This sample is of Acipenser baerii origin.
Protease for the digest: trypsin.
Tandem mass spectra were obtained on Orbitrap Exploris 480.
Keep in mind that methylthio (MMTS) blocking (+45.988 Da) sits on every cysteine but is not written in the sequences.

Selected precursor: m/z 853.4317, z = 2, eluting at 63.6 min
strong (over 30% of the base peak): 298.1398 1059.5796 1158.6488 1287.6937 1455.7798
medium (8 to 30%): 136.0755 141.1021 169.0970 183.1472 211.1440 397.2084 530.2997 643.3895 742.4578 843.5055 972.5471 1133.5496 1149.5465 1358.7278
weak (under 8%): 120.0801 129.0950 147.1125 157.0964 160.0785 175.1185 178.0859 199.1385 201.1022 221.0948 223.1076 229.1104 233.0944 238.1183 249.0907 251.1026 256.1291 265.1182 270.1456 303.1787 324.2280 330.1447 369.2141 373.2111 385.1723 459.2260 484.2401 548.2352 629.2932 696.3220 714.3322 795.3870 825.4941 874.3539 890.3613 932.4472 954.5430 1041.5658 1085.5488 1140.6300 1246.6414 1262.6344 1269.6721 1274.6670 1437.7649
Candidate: YSPAEVSETVINIQR [fairly high]
Theoretical neutral mass: 1704.8683 Da; Cleavages seen: 12 of 14; Neutral mass: 1704.849 Da; Specificity: one end was not made by the enzyme; Residues whose order the peaks leave open: Y1-S2, N12-I13
Matched peaks: 1059.5796 y9 | 1158.6488 y10 | 298.1398 PAE internal | 1455.7798 y13 | 1287.6937 y11 | 843.5055 y7 | 972.5471 y8 | 643.3895 y5 | 169.0970 PA internal | 1358.7278 y12 | 530.2997 y4 | 397.2084 PAEV internal | 742.4578 y6 | 141.1021 PA-CO internal | 136.0755 immonium Y | 1041.5658 y9-H2O | 1437.7649 y13-H2O | 175.1185 y1 | 385.1723 SPAE internal | 223.1076 a2 | 484.2401 PAEVS internal | 548.2352 b5 | 303.1787 y2 | 251.1026 b2 | 1269.6721 y11-H2O | 330.1447 b3-H2O | 256.1291 SPA internal | 1140.6300 y10-H2O | 629.2932 b6-H2O | 954.5430 y8-H2O | 233.0944 b2-H2O | 238.1183 SPA-H2O internal | 825.4941 y7-H2O